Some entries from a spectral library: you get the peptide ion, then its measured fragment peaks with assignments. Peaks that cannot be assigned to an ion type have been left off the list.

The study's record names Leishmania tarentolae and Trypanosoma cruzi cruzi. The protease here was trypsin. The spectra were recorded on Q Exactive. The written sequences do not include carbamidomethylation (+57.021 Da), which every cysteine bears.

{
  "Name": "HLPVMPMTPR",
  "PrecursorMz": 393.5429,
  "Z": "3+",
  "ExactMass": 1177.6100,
  "ms2": [[86.097, 48, "immonium L/I"], [104.053, 100, "immonium M"], [110.072, 38, "immonium H"], [112.087, 3, "immonium R-NH3"], [169.133, 5, "internal PV-CO"], [175.119, 7, "y1"], [197.128, 7, "internal PV"], [201.105, 10, "internal MP-CO"], [223.155, 32, "a2"], [229.100, 7, "internal MP"], [251.150, 85, "b2"], [255.145, 10, "y2-NH3"], [272.171, 10, "y2"], [301.160, 4, "y5²⁺"], [330.148, 5, "internal PMT"], [373.219, 13, "y3"], [419.275, 6, "a4"], [447.272, 52, "b4"], [486.249, 6, "y4-H2O"], [504.260, 23, "y4"], [578.311, 6, "b5"], [583.303, 4, "y5-H2O"], [601.313, 70, "y5"]]
}
How sure: confident

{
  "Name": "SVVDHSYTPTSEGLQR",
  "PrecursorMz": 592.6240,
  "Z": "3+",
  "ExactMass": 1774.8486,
  "ms2": [[136.075, 6, "immonium Y"], [159.113, 100, "a2"], [169.097, 6, "b2-H2O"], [171.112, 20, "internal GL"], [175.119, 29, "y1"], [181.097, 10, "internal TP-H2O"], [187.108, 32, "b2"], [189.087, 6, "internal TS"], [199.108, 21, "internal TP"], [217.082, 6, "internal SE"], [225.099, 9, "internal HS"], [253.093, 11, "internal DH"], [286.150, 8, "y2-NH3"], [303.177, 12, "y2"], [340.125, 4, "internal DHS"], [352.160, 8, "internal VDH"], [416.263, 4, "y3"], [439.192, 4, "internal VDHS"], [444.231, 6, "y8²⁺"], [473.285, 48, "y4"], [538.266, 12, "b5"], [602.333, 22, "y5"], [607.280, 5, "b6-H2O"], [625.296, 13, "b6"], [689.358, 63, "y6"], [770.348, 10, "b7-H2O"], [788.355, 12, "b7"], [790.411, 26, "y7"], [869.454, 13, "y8-H2O"], [871.395, 26, "b8-H2O"], [887.460, 39, "y8"], [889.402, 18, "b8"]]
}
How sure: confident

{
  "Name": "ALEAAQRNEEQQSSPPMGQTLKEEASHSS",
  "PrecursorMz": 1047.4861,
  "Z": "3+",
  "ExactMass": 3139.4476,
  "ms2": [[314.170, 9, "b3"], [330.141, 9, "y3"], [385.208, 5, "b4"], [417.171, 6, "y4"], [488.208, 4, "y5"], [620.801, 5, "b11²⁺"], [637.301, 5, "y12²⁺"], [684.826, 9, "b12²⁺"], [719.339, 6, "b13-H2O²⁺"], [728.342, 5, "b13²⁺"], [746.296, 7, "y7"], [790.872, 22, "y15-H2O²⁺"], [799.876, 100, "y15²⁺"], [834.890, 5, "y16-NH3²⁺"], [843.396, 13, "y16²⁺"], [854.449, 4, "b8"], [874.389, 6, "y8"], [983.484, 13, "b9"], [987.475, 5, "y9"], [1041.484, 11, "p-H2O³⁺"], [1041.817, 27, "p-NH3³⁺"], [1088.522, 9, "y10"], [1112.528, 22, "b10"], [1240.594, 17, "b11"], [1273.605, 9, "y12"], [1327.121, 4, "b24²⁺"], [1362.629, 4, "b25²⁺"], [1368.650, 10, "b12"], [1397.158, 5, "b26-H2O²⁺"], [1404.637, 5, "y13"], [1406.146, 4, "b26²⁺"], [1414.155, 5, "y26²⁺"], [1455.667, 14, "b13"], [1501.688, 21, "y14"], [1514.712, 11, "a14"], [1524.700, 15, "b14-H2O"], [1542.710, 80, "b14"], [1580.731, 4, "y15-H2O"], [1598.747, 37, "y15"], [1685.782, 6, "y16"], [1772.815, 6, "y17"]]
}
How sure: confident